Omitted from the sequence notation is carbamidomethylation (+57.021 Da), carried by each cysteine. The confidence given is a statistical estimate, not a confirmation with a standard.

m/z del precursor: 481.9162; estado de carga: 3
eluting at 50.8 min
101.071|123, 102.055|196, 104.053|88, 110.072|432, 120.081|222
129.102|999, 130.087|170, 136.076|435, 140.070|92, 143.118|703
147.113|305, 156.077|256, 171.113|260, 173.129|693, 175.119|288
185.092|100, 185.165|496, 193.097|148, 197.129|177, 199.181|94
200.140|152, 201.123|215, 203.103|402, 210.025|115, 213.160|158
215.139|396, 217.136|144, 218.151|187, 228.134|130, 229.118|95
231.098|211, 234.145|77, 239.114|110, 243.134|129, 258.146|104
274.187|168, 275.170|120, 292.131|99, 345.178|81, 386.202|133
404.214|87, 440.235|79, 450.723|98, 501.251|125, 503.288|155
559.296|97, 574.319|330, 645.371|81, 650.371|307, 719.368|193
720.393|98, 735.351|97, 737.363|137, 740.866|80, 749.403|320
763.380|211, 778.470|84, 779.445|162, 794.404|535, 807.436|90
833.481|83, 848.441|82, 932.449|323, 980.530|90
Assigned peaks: {"147.113": "y1", "218.151": "y2", "763.380": "y7", "450.723": "y8^2", "501.251": "y9^2", "129.102": "y1-H2O", "130.087": "y1-NH3", "200.140": "y2-H2O", "201.123": "y2-NH3", "102.055": "immonium E", "110.072": "immonium H"}
Assignment: TDLITHSTDLEAK
Probability: 0.85
Alternative assignments: TLDITHSTDLEAK (0.05)
The order of two neighbouring residues is in doubt.
Formula: C61H102N16O24; Theoretical neutral mass: 1442.7253 Da; Precursor error: +1.0 ppm; Backbone bonds with an ion: 5 of 12; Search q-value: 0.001; Residues the ladder does not order: T1-I4, S7-E11

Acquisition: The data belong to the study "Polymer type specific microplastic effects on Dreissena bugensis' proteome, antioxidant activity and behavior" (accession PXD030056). Organism of origin: Dreissena rostriformis bugensis. Experimental condition: material: digestive gland. Protein cleavage by trypsin. Instrument = Q Exactive HF-X.